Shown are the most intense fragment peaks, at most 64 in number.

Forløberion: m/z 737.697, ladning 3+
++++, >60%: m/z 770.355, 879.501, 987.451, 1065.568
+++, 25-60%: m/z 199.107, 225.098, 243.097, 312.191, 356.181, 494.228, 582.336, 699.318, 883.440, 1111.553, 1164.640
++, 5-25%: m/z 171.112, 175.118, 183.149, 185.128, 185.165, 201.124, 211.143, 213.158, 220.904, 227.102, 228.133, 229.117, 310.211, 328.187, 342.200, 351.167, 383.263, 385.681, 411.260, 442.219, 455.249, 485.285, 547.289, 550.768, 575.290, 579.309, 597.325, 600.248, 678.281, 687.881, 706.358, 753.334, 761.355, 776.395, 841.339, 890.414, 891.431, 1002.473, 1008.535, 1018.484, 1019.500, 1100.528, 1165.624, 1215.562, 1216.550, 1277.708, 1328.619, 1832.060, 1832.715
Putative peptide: SHNNFVAILDLPEGEHQYK
P(correct): 99%
Modifications: none
Elemental formula: C99H147N27O31
Bonds covered: 10 of 18
From protein: 5'-AMP-activated protein kinase subunit beta-1 (PRKAB1, Q9Y478)
Protein positions: 108-126
Taxon: Homo sapiens
Neutral mass: 2210.069 Da
Matched peaks:
m/z 987.451: y8
m/z 770.355: b7
m/z 494.228: y8(2+)
m/z 883.440: b8
m/z 225.098: b2
m/z 1111.553: b10
m/z 699.318: b6
m/z 600.248: b5
m/z 761.355: y6
m/z 1215.562: y10
m/z 385.681: b7(2+)
m/z 342.200: int(ILD)
m/z 442.219: b8(2+)
m/z 1100.528: y9
m/z 575.290: y4
m/z 678.281: int(PEGEHQ)
m/z 753.334: b7-NH3
m/z 550.768: y9(2+)

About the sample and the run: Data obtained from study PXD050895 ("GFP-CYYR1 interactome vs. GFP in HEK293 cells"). Source organism: Homo sapiens. Conditions of this sample: strain: HEK293; material: cell lysate; extract: GFP-Trap affinity pull-down. Peptides were generated by digestion with trypsin. Fragmentation by HCD; spectra measured on Q Exactive HF-X.